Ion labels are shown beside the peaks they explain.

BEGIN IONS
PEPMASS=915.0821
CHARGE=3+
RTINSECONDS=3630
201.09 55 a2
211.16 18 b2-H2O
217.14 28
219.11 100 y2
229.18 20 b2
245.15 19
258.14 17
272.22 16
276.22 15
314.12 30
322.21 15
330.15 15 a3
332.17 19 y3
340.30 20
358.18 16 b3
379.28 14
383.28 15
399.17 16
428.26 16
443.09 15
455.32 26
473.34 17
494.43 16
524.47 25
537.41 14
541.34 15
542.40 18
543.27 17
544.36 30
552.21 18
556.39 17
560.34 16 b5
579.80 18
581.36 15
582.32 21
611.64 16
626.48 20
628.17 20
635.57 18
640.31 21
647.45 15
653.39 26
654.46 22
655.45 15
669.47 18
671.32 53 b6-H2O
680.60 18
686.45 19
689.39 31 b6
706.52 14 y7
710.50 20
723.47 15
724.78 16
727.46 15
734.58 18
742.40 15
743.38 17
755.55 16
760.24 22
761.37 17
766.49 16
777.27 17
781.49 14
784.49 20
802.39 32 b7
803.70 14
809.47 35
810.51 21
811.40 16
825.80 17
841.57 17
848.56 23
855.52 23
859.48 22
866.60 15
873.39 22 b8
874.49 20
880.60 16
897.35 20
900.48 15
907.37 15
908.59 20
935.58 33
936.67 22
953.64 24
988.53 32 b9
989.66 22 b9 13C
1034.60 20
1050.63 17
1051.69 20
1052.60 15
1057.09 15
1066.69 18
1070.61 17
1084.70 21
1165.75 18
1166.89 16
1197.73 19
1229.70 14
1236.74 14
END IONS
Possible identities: {"EVEDSELADVAAVSAGNNHEVGSMIAE": "99%"}
Modifications: none | Chemical formula: C112H179N31O47S | Explained intensity: 23% | Bonds covered: 10 of 26 | Precursor neutral mass: 2742.224 Da | Specificity: one end was not made by the enzyme | Residues the ladder does not order: E1-V2, D4-S5, V10-E20, V21-M24, A26-E27

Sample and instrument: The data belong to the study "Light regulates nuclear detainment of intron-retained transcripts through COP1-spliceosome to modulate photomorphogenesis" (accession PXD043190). Sample from Arabidopsis thaliana. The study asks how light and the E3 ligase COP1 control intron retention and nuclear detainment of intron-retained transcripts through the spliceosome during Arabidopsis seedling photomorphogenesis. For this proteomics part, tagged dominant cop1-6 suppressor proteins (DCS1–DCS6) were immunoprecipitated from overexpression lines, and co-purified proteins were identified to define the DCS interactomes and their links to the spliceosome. The sample: genotype: DCS4 overexpression (Flag tag); treatment: immunoprecipitation bait DCS4 (Flag tag). The proteins were cleaved with trypsin. Instrument used: Orbitrap Fusion. Fragmentation used: HCD. Fragments were measured at unit resolution, so match them within 0.5 m/z.